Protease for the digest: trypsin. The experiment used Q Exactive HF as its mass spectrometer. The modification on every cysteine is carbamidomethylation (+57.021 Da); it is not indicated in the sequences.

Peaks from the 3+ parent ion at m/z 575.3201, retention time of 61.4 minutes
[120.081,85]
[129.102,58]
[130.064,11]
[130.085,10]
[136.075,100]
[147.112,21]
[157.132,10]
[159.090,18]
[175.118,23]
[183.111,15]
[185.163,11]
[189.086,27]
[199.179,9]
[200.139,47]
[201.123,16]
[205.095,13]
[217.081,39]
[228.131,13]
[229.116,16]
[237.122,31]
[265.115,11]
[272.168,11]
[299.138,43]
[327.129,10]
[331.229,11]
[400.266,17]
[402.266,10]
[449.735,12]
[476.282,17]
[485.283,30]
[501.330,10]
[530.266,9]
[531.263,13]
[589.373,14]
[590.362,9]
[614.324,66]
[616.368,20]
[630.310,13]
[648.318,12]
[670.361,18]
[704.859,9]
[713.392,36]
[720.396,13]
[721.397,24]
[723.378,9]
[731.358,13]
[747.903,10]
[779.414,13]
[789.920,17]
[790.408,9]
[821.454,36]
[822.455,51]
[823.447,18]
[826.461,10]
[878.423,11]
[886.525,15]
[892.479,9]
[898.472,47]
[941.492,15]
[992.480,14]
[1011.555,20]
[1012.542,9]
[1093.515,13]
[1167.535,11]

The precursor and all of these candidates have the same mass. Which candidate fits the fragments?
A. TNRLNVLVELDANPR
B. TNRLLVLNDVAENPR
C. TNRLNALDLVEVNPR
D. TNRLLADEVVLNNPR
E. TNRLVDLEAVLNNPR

It's C: TNRLNALDLVEVNPR.

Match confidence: very strong
Matched peaks: y1 175.118, y2 272.168, b8 2+ 449.735, b4 485.283, y5 614.324, b6 670.361, y6 713.392, b8 898.472, b9 1011.555